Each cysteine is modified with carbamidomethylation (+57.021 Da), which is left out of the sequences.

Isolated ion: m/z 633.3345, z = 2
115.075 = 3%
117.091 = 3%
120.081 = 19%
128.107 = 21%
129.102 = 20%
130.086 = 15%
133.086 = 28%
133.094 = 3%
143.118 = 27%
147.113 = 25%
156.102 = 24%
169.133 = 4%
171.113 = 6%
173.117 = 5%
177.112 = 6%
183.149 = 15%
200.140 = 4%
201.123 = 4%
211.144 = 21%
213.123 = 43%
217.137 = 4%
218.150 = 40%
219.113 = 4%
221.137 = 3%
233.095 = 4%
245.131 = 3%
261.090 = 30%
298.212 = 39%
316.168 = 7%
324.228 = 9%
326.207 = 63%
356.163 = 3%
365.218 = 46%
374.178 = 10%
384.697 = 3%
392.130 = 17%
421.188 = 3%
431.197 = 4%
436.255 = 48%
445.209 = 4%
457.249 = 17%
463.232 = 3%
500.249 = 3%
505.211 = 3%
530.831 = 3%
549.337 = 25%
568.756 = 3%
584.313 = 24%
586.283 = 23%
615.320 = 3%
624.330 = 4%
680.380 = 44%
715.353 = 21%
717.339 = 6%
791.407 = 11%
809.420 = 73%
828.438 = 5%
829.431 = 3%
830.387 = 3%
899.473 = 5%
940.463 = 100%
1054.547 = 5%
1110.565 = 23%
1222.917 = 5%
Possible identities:
1. [+42.0106]-LGLMEMIAFAK - 99%
Error: -1.2 ppm
Matched intensity: 78%
Protein match: Glycerol-3-phosphate dehydrogenase [NAD(+)], cytoplasmic (GPD1, P21695)
Species: Homo sapiens
Interpreted peaks:
115.075 = 3% <unknown>
117.091 = 3% <unknown>
120.081 = 19% <immonium F>
128.107 = 21% <a1>
129.102 = 20% <y1-18>
130.086 = 15% <y1-17>
133.086 = 28% <unknown>
133.094 = 3% <unknown>
143.118 = 27% <internal GL-28>
147.113 = 25% <y1>
156.102 = 24% <b1>
169.133 = 4% <unknown>
171.113 = 6% <internal GL>
173.117 = 5% <unknown>
177.112 = 6% <unknown>
183.149 = 15% <unknown>
200.140 = 4% <y2-18>
201.123 = 4% <y2-17>
211.144 = 21% <unknown>
213.123 = 43% <b2>
217.137 = 4% <internal LM-28>
218.150 = 40% <y2>
219.113 = 4% <internal AF>
221.137 = 3% <unknown>
233.095 = 4% <internal ME-28>
245.131 = 3% <internal LM>
261.090 = 30% <internal ME>
298.212 = 39% <a3>
316.168 = 7% <internal MIA>
324.228 = 9% <unknown>
326.207 = 63% <b3>
356.163 = 3% <unknown>
365.218 = 46% <y3>
374.178 = 10% <unknown>
384.697 = 3% <unknown>
392.130 = 17% <internal MEM>
421.188 = 3% <unknown>
431.197 = 4% <internal GLME>
436.255 = 48% <y4>
445.209 = 4% <internal EMIA>
457.249 = 17% <b4>
463.232 = 3% <unknown>
500.249 = 3% <unknown>
505.211 = 3% <internal LMEM>
530.831 = 3% <unknown>
549.337 = 25% <y5>
568.756 = 3% <unknown>
584.313 = 24% <unknown>
586.283 = 23% <unknown>
615.320 = 3% <unknown>
624.330 = 4% <precursor-18^2+>
680.380 = 44% <y6>
715.353 = 21% <unknown>
717.339 = 6% <unknown>
791.407 = 11% <y7-18>
809.420 = 73% <y7>
828.438 = 5% <unknown>
829.431 = 3% <unknown>
830.387 = 3% <unknown>
899.473 = 5% <unknown>
940.463 = 100% <y8>
1054.547 = 5% <unknown>
1110.565 = 23% <y10>
1222.917 = 5% <unknown>

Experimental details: The sample is from Homo sapiens. Enzymatic digestion was performed using trypsin. The fragmentation method was HCD.